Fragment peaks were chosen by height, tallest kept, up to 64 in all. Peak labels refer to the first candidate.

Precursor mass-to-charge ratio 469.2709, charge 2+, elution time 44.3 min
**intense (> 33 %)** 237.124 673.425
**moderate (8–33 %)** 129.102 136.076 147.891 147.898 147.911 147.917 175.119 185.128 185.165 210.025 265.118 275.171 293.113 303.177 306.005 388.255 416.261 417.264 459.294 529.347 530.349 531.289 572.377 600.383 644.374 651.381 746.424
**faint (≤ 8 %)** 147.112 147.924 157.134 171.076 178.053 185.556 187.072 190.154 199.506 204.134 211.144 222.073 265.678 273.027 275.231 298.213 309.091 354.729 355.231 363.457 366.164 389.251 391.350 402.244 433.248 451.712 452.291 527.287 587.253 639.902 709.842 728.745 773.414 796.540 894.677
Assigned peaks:
y(1) +K: 147.112
y(2) +G: 204.134
y(3) +A: 275.171
y(4) +L: 388.255
y(5) +A: 459.294
y(6) +I: 572.377
y(7) +T: 673.425
b(2) +TY: 265.118
b(3) +T: 366.164
y(1)-H2O: 129.102
b(8)-H2O: 773.414
a(2): 237.124
IAL internal: 298.213
immonium Y: 136.076
Likeliest peptide: TYTIALAGK - 0.99
Molecular formula: C43H72N10O13
From protein: Carbon monoxide dehydrogenase nickel-insertion accessory protein (acsF, A0A916KM99)
Precursor neutral mass: 936.527 Da
Order taken from the database: T1-Y2

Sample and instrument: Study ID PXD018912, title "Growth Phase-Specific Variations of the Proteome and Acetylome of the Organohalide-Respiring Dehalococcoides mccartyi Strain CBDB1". Sample: Dehalococcoides mccartyi CBDB1. Urea lysis with freeze/thaw and sonication, DTT/IAA, trypsin digestion, C18 desalting; acetyl-lysine peptides enriched with PTMScan antibody beads; nanoLC C18 100 min gradient, Orbitrap Fusion or Q Exactive HF, HCD data-dependent acquisition. Sample details: strain: CBDB1; material: cells; medium: carbonate-buffered synthetic medium with acetate, hydrogen and 1,2,3-trichlorobenzene. Enzyme: trypsin.